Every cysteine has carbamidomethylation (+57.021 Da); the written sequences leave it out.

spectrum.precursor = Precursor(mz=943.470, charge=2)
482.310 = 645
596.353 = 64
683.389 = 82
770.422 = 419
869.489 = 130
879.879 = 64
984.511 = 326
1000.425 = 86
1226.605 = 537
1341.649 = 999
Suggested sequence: VSTGSIDNQDVSSNPPLR (fairly high)
Molecular formula: C77H128N24O31
Calculated mass: 1884.9177 Da
Bonds covered: 8 of 17
Neutral mass: 1884.925 Da
Annotated peaks: 1341.649 = y12; 482.310 = y4; 1226.605 = y11; 770.422 = y7; 984.511 = y9; 869.489 = y8; 1000.425 = b10-NH3; 683.389 = y6; 596.353 = y5

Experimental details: The sample comes from Arabidopsis thaliana. Sample details: strain: Col-0; time: 2.5 weeks growth; medium: soil, 16 hour photoperiod. The protease here was trypsin. These spectra were measured on Q Exactive.